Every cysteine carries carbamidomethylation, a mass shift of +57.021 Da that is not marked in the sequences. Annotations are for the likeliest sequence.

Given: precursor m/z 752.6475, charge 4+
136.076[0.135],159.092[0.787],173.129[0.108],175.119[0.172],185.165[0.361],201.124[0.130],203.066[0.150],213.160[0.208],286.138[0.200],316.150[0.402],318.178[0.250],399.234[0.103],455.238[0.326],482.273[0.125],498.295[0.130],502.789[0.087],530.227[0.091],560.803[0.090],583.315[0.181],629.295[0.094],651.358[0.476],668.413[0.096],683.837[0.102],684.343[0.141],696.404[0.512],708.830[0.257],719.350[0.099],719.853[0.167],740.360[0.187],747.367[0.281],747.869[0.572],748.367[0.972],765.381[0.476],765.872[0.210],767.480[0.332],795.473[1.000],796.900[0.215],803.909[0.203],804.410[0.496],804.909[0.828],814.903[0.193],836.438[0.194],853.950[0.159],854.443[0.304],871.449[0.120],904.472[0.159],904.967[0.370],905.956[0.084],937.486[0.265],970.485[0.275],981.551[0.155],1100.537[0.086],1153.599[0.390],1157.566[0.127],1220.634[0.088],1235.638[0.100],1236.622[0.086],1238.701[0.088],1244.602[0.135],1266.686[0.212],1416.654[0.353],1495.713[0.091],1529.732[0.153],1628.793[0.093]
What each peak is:
| m/z | ion |
|---|---|
| 318.178 | y4 |
| 455.238 | y5 |
| 651.358 | y7 |
| 836.438 | y9 |
| 937.486 | y10 |
| 1100.537 | y11 |
| 1157.566 | y12 |
| 1244.602 | y13 |
| 1416.654 | y15 |
| 708.830 | y15(2+) |
| 1529.732 | y16 |
| 765.381 | y16(2+) |
| 1628.793 | y17 |
| 814.903 | y17(2+) |
| 871.449 | y18(2+) |
| 482.273 | b4 |
| 583.315 | b5 |
| 696.404 | b6 |
| 795.473 | b7 |
| 981.551 | b8 |
| 1153.599 | b10 |
| 1266.686 | b11 |
| 748.367 | y8-17 |
| 175.119 | b3-18(2+) |
| 668.413 | a6 |
| 767.480 | a7 |
| 185.165 | internal-LV-28 |
| 203.066 | internal-DS |
| 213.160 | internal-LV |
| 286.138 | internal-N(+0.98)GI |
| 136.076 | imm(Y) |
| 159.092 | imm(W) |
Candidate: RPLDTLVWN(+0.98)GIIVIGDSGYTANPVHGGGK [98%]
Modified residues: deamidation on N9
Molecular formula: C135H211N37O41
Calculated monoisotopic mass: 3006.5563 Da
Intensity explained: 59%
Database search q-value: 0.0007
Order taken from the database: R1-D4, N9-G10, G15-D16, A21-N22, P23-V24, G26-K29

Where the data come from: The sample: organism: Metallosphaera javensis; material: whole cells; treatment: none (host monoculture). The sample was digested using trypsin. Fragmentation: HCD; instrument: Orbitrap Exploris 480.